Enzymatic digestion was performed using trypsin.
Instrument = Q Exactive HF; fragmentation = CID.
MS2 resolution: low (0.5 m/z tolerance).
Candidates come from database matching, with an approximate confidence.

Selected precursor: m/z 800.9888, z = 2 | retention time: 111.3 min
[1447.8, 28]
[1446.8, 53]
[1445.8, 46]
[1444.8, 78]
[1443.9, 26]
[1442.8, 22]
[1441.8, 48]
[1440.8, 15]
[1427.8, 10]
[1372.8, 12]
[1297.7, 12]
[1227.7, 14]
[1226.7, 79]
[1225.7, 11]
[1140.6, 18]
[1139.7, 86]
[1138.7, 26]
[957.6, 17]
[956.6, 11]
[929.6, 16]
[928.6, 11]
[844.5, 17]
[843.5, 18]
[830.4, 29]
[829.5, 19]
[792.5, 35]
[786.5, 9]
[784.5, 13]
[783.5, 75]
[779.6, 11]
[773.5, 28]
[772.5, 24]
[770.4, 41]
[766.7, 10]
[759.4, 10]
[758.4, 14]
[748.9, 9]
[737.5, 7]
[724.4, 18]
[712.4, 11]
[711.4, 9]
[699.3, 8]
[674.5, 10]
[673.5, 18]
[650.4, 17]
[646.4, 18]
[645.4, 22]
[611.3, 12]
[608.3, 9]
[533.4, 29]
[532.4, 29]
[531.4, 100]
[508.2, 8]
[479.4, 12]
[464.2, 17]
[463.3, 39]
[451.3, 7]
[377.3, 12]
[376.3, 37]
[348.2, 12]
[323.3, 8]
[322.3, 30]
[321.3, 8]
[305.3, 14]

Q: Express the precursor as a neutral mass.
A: Applying (m/z − 1.00728) × 2 yields 1599.963 Da.

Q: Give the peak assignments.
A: a1 (348.2); b1 (376.3); b1 13C (377.3); b2 (463.3); y6 (645.4); b4 (673.5); b4 13C (674.5); y7 (758.4); b5 (772.5); y8 (829.5); b6 (843.5); y9 (928.6); b7 (956.6); y11 (1138.7); y12 (1225.7)

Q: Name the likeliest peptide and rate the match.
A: {"(tmtpro)-ASPLVAIGQTLAR": 0.99}

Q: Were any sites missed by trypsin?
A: No missed sites.